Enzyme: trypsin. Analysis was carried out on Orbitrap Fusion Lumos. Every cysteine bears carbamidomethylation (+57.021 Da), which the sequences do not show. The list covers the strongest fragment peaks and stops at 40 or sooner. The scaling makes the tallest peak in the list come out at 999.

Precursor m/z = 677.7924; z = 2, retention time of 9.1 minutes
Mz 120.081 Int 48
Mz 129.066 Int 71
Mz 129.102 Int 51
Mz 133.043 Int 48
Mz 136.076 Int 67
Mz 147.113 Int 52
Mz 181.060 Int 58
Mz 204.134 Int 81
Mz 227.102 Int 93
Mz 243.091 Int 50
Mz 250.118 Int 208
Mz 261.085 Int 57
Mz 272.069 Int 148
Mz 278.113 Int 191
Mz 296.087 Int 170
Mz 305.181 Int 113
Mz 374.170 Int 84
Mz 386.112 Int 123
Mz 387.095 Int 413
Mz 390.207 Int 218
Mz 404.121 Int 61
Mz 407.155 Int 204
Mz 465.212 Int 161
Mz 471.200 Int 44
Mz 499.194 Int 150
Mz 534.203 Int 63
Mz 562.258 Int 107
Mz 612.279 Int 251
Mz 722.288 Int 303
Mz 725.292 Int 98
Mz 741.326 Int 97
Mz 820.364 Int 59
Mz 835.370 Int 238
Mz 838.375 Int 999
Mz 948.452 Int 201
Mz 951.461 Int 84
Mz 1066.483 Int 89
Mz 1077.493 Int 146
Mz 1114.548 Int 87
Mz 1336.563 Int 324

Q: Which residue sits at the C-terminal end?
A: It is lysine (K).

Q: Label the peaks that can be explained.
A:
838.38 → y7
387.10 → b3-NH3
612.28 → y5
465.21 → y4
499.19 → b4-H2O
272.07 → b2-NH3
386.11 → b3-H2O
305.18 → y3
725.29 → b6-H2O
741.33 → y6
227.10 → internal-PE
1066.48 → y9
374.17 → internal-PEF
951.46 → y8
204.13 → y2
534.20 → internal-PEFC
404.12 → b3
820.36 → y7-H2O
147.11 → y1
129.10 → y1-H2O
120.08 → immonium F
133.04 → immonium C(cam)

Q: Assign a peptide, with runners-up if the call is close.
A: QCDLPEFCTGK (confident, 99%)

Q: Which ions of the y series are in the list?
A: y1, y2, y3, y4, y5, y6, y7, y8 and y9.